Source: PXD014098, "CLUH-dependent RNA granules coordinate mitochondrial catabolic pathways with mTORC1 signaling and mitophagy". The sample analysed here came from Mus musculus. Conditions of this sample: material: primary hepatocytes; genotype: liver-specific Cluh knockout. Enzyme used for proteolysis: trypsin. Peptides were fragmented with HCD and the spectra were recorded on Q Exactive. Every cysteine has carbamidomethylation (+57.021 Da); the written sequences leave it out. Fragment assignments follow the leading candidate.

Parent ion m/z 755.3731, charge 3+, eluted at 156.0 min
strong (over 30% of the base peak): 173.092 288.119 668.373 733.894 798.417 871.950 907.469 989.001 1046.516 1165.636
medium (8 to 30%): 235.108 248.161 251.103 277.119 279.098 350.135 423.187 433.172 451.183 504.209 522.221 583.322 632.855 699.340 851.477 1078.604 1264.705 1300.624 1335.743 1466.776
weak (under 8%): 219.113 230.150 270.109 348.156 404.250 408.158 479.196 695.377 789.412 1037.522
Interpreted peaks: 173.092 [b2]; 219.113 [int(AF)]; 230.150 [y2-H2O]; 235.108 [int(YA)]; 248.161 [y2]; 251.103 [int(DY-CO)]; 270.109 [b3-H2O]; 277.119 [int(FE)]; 279.098 [int(DY)]; 288.119 [b3]; 348.156 [int(AFE)]; 350.135 [int(ADY)]; 404.250 [y4]; 408.158 [int(FEM)]; 423.187 [a4]; 433.172 [b4-H2O]; 451.183 [b4]; 479.196 [int(AFEM)]; 504.209 [b5-H2O]; 522.221 [b5]; 583.322 [y11++]; 632.855 [y12++]; 668.373 [y13++]; 695.377 [y7]; 733.894 [y14++]; 789.412 [y15-H2O++]; 798.417 [y15++]; 851.477 [y8]; 871.950 [y16++]; 907.469 [y17++]; 989.001 [y18++]; 1046.516 [y19++]; 1078.604 [y10]; 1165.636 [y11]; 1264.705 [y12]; 1335.743 [y13]; 1466.776 [y14]
ID: TADYAFEMAVSNIRYGAGVTK
Chance of being right: 99%
Modified residues: none
Calculated monoisotopic mass: 2263.0943 Da
Error: +1.4 ppm
Matched intensity: 95%
Bond coverage: 14 of 20
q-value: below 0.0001
Neutral mass: 2263.097 Da
Stretches of unproven order: T1-A2, N12-I13, Y15-A17, G18-V19, T20-K21